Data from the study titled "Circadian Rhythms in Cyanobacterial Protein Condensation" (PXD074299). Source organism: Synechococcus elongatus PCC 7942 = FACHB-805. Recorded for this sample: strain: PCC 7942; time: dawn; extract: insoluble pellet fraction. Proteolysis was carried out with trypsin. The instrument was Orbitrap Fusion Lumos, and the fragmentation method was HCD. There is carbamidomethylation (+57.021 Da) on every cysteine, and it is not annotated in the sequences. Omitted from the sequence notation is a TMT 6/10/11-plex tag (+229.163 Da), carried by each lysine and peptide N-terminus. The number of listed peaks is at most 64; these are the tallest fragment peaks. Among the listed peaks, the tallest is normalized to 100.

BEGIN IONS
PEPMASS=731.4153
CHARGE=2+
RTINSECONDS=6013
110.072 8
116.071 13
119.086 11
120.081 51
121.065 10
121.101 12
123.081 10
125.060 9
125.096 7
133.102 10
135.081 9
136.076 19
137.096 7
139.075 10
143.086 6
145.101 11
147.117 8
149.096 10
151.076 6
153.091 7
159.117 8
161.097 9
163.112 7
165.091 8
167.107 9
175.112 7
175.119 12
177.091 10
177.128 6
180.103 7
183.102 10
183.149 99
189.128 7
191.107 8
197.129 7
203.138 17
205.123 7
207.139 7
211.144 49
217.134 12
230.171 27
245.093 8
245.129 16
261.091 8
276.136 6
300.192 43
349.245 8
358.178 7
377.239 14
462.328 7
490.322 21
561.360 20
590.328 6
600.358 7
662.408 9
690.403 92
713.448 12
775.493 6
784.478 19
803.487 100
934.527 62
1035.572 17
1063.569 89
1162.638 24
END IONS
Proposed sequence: FLAELMEVPIA (99%)
Formula: C66[13C]4H113N12[15N]O18S
Monoisotopic mass: 1460.8152 Da
Mass error: +0.6 ppm
Cleavages seen: 9 of 10
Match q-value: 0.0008
Measured neutral mass: 1460.816 Da
Peptide ends: one end was not made by the enzyme
Stretches of unproven order: I10-A11
Assigned peaks: imm. F (120.081), internal PI-CO (183.149), internal VP (197.129), y2 (203.138), internal PI (211.144), internal LM-CO (217.134), tag ion (230.171), internal LM (245.129), internal ME (261.091), y3 (300.192), a1 (349.245), b1 (377.239), a2 (462.328), b2 (490.322), b3 (561.360), a4 (662.408), b4 (690.403), a5 (775.493), b5 (803.487), b6 (934.527), a7 (1035.572), b7 (1063.569), b8 (1162.638)